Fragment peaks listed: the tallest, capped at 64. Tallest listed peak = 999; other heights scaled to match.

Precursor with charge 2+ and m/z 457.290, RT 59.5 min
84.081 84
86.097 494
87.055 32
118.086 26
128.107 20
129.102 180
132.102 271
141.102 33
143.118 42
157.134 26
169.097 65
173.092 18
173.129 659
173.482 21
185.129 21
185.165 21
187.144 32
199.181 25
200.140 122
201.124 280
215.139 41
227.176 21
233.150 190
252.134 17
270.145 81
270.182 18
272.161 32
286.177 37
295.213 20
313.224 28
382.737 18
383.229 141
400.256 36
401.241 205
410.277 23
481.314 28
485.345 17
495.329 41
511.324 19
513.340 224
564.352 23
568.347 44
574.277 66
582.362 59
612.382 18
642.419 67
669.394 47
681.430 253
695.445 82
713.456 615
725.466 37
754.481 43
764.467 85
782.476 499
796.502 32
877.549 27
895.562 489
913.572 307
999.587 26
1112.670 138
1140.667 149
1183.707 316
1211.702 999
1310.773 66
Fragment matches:
* 84.081 = K-NH3 immonium
* 86.097 = L/I immonium
* 132.102 = y1
* 141.102 = PA-CO internal
* 157.134 = LA-CO internal
* 169.097 = PA internal
* 173.092 = AT internal
* 173.129 = a2
* 185.129 = LA internal
* 200.140 = AK internal
* 201.124 = b2
* 215.139 = y2-H2O
* 233.150 = y2
* 252.134 = PAT-H2O internal
* 270.145 = PAT internal
* 272.161 = b3
* 286.177 = y3-H2O
* 313.224 = LAK internal
* 382.737 = b8-H2O++
* 383.229 = b4-NH3
* 400.256 = b4
* 401.241 = y4
* 410.277 = AKIP internal
* 485.345 = a5
* 495.329 = b5-H2O
* 513.340 = b5
* 642.419 = y6
* 681.430 = b7
* 695.445 = y7-H2O
* 713.456 = y7
* 754.481 = a8
* 764.467 = b8-H2O
* 782.476 = b8
* 913.572 = precursor
Ranking:
#1 SLAKIPATL [99%]
Modified residues: none
Intensity explained: 63%
Backbone bonds with an ion: 6 of 8
Source protein: Zinc finger MYM-type protein 6 (ZMYM6, O95789)
Position in protein: 633-641
Taxon: Homo sapiens
Precursor neutral mass: 912.565 Da

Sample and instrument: The specimen is from Homo sapiens. The sample: run type: fraction series; strain: SK-N-MC expressing HLA-A*02:01; material: cells; health: Ewing sarcoma; treatment: untreated; extract: HLA class I peptides (bb7.2 immunoprecipitation); fraction: 1. The analysis was done without digesting the sample with a protease. Mass spectrometer: Orbitrap Fusion.